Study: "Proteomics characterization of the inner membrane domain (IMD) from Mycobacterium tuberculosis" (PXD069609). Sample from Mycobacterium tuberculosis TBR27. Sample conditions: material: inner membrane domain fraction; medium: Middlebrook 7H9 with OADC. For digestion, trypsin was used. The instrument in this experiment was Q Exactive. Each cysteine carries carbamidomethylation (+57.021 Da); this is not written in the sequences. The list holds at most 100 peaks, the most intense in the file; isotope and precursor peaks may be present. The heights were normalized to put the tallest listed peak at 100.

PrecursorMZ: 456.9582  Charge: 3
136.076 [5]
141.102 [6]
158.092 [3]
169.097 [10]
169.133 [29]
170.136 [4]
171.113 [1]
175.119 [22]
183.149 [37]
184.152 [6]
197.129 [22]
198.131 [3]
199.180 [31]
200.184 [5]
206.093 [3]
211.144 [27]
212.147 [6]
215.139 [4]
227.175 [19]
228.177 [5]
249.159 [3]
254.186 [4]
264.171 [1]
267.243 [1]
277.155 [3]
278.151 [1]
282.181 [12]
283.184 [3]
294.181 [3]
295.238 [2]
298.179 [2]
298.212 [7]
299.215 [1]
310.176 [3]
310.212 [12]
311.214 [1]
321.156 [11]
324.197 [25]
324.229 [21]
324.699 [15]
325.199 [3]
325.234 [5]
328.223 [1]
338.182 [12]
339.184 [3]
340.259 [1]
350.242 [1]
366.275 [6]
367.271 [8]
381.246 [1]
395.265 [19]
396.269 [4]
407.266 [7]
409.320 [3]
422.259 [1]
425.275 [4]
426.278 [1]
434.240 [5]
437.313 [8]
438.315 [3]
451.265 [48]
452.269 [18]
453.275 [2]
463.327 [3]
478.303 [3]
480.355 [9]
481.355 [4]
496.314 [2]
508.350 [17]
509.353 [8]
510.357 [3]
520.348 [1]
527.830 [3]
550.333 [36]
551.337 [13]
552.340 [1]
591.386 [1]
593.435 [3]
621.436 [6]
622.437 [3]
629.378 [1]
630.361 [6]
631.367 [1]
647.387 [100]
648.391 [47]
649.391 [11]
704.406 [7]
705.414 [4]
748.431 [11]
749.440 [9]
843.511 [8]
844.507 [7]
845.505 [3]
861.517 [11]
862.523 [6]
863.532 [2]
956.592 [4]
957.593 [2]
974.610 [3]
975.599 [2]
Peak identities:
m/z 136.08: Imm-Y
m/z 141.10: internal AP-CO
m/z 158.09: y1-NH3
m/z 169.10: internal AP
m/z 169.13: internal PV-CO
m/z 170.14: internal PV-CO iso1
m/z 175.12: y1
m/z 183.15: internal PI-CO
m/z 184.15: internal PI-CO iso1
m/z 197.13: internal PV
m/z 198.13: internal PV iso1
m/z 199.18: a2
m/z 200.18: a2 iso1
m/z 211.14: internal PI
m/z 212.15: internal PI iso1
m/z 215.14: internal LT
m/z 227.18: b2
m/z 228.18: b2 iso1
m/z 249.16: internal IY-CO
m/z 277.16: internal IY
m/z 282.18: internal LAP
m/z 283.18: internal LAP iso1
m/z 298.18: internal TPV
m/z 298.21: b3
m/z 299.22: b3 iso1
m/z 310.21: internal PVI
m/z 311.21: internal PVI iso1
m/z 321.16: y2-NH3
m/z 324.20: y5²⁺
m/z 324.23: internal PIL
m/z 324.70: y5²⁺ iso1
m/z 325.20: y5²⁺ iso2
m/z 325.23: internal PIL iso1
m/z 328.22: internal ILT
m/z 338.18: y2
m/z 339.18: y2 iso1
m/z 367.27: a4
m/z 395.27: b4
m/z 396.27: b4 iso1
m/z 422.26: y7-H2O²⁺
m/z 425.28: internal PILT
m/z 426.28: internal PILT iso1
m/z 434.24: y3-NH3
m/z 451.27: y3
m/z 452.27: y3 iso1
m/z 453.28: y3 iso2
m/z 480.36: a5
m/z 481.36: a5 iso1
m/z 508.35: b5
m/z 509.35: b5 iso1
m/z 510.36: b5 iso2
m/z 550.33: y4
m/z 551.34: y4 iso1
m/z 552.34: y4 iso2
m/z 593.44: a6
m/z 621.44: b6
m/z 622.44: b6 iso1
m/z 630.36: y5-NH3
m/z 631.37: y5-NH3 iso1
m/z 647.39: y5
m/z 648.39: y5 iso1
m/z 649.39: y5 iso2
m/z 748.43: y6
m/z 749.44: y6 iso1
m/z 843.51: y7-H2O
m/z 844.51: y7-H2O iso1
m/z 845.51: y7-H2O iso2
m/z 861.52: y7
m/z 862.52: y7 iso1
m/z 863.53: y7 iso2
m/z 956.59: y8-H2O
m/z 957.59: y8-H2O iso1
m/z 974.61: y8
m/z 975.60: y8 iso1
Assignment: LLAPILTPVIYR
Chance of being right: 0.99
Close rivals: none in contention
Formula: C67H113N15O15
Monoisotopic mass: 1367.8541 Da
Explained intensity: 92%
Bonds covered: 10 of 11
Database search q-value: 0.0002
Precursor neutral mass: 1367.853 Da